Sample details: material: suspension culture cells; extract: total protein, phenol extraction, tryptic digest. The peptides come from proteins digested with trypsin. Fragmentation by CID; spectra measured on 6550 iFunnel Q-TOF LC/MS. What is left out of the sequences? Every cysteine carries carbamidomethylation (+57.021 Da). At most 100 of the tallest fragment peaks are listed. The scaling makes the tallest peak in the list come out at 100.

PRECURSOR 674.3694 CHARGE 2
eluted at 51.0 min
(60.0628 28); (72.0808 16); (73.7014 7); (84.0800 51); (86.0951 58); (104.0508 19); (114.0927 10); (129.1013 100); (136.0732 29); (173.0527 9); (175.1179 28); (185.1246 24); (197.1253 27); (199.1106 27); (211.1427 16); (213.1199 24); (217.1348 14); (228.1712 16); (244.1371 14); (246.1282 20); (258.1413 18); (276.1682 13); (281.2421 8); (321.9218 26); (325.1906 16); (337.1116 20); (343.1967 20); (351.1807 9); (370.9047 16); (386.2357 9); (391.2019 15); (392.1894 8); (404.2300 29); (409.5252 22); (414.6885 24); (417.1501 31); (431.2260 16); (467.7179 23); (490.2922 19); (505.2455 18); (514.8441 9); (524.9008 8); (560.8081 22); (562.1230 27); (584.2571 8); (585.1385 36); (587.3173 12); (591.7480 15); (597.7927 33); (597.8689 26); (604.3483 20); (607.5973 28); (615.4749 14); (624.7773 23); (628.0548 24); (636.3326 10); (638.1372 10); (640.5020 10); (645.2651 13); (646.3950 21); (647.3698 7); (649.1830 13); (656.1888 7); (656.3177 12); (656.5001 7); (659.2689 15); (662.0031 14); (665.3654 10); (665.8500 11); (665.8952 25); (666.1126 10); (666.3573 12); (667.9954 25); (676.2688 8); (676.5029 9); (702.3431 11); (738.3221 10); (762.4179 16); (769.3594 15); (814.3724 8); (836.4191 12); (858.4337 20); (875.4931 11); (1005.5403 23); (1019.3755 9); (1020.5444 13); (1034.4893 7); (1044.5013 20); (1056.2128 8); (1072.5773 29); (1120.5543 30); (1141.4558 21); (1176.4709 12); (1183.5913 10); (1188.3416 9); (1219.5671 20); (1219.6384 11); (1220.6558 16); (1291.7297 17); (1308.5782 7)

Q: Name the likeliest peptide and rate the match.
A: KVDMLDGVTITR (99%)

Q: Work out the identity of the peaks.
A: 175.1179 -> y1, 276.1682 -> y2, 490.2922 -> y4, 646.3950 -> y6, 1005.5403 -> y9, 1120.5543 -> y10, 1219.6384 -> y11, 228.1712 -> b2, 343.1967 -> b3, 587.3173 -> b5, 702.3431 -> b6, 858.4337 -> b8, 1072.5773 -> b10, 211.1427 -> b2-NH3, 325.1906 -> b3-H2O, 665.3654 -> prec-H2O^2, 665.8500 -> prec-NH3^2, 72.0808 -> Imm-V, 84.0800 -> Imm-K-NH3, 86.0951 -> Imm-L/I, 104.0508 -> Imm-M, 666.3573 -> prec-NH3^2 M+1